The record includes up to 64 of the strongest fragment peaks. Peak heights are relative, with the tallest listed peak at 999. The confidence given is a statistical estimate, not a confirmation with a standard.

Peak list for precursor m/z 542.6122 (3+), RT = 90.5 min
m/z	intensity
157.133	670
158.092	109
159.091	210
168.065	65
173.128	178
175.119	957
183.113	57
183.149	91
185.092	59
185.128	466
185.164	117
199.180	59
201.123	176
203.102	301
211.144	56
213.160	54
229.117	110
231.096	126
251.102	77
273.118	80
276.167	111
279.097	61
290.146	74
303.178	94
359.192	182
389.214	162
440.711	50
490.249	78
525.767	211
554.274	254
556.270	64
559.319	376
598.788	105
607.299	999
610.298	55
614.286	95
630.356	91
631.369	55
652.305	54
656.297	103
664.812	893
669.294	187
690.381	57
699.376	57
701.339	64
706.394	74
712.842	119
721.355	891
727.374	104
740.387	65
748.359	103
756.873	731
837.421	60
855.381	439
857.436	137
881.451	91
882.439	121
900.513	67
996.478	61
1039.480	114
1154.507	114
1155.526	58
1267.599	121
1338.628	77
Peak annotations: no assignments
Putative IDs: no reliable match
Measured neutral mass: 1624.815 Da

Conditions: Species listed for the study: Alteromonas macleodii and Ruegeria pomeroyi DSS-3. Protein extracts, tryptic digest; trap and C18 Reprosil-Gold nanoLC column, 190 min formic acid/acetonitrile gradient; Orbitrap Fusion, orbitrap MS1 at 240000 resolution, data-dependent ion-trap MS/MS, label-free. Experimental condition: strain: DSS-3; material: cells; medium: acetate. Protease: trypsin. Mass spectrometer used: Orbitrap Fusion.